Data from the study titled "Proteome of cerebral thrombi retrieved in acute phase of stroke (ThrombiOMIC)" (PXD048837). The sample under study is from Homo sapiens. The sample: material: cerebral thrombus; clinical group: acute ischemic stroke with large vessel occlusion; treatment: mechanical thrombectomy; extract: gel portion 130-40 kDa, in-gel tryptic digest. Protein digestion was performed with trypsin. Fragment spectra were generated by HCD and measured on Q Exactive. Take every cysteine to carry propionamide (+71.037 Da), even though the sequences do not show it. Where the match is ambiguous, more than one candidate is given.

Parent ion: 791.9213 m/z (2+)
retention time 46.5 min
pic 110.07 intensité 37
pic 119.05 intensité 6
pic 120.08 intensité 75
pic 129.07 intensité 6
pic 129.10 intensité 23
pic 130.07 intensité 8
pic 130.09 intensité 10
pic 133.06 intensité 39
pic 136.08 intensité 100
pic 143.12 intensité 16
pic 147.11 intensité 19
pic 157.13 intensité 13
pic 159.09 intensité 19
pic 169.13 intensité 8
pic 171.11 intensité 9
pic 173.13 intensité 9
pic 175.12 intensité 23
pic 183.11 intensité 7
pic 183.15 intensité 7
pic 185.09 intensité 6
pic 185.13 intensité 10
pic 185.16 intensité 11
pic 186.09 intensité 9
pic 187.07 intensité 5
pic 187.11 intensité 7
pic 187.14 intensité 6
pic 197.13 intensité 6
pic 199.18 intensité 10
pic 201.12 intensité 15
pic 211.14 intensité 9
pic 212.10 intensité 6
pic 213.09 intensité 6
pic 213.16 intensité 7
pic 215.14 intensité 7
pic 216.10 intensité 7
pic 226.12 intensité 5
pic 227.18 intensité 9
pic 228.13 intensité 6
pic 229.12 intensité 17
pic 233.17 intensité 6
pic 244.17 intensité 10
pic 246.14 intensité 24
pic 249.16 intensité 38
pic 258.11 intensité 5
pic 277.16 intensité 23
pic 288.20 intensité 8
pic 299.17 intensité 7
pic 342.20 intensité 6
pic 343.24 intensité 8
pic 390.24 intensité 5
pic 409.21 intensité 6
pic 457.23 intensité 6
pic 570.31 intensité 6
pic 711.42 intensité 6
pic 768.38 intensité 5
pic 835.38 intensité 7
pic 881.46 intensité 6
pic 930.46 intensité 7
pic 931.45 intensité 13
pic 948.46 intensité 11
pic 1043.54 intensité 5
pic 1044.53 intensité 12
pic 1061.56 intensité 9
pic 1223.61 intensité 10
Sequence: LYNTLDDLLLYIN
Est. probability: 99%
Calculated monoisotopic mass: 1581.8290 Da
Error: -0.6 ppm
Share of listed intensity explained: 39%
Backbone bonds with an ion: 7 of 12
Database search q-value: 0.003
Protein match: Olfactomedin-4 (OLFM4, Q6UX06)
Protein positions: 305-317
Protein's organism: Homo sapiens
Precursor neutral mass: 1581.828 Da
Specificity: one end was not made by the enzyme
Residues the ladder does not order: L1-Y2, N3-D7
Assigned peaks: {"133.06": "y1", "246.14": "y2", "409.21": "y3", "277.16": "b2", "835.38": "b7", "948.46": "b8", "1061.56": "b9", "228.13": "y2-H2O", "229.12": "y2-NH3", "930.46": "b8-H2O", "931.45": "b8-NH3", "1043.54": "b9-H2O", "1044.53": "b9-NH3", "249.16": "a2", "342.20": "internal DLL", "390.24": "internal LLY", "457.23": "internal LDDL", "136.08": "imm(Y)"}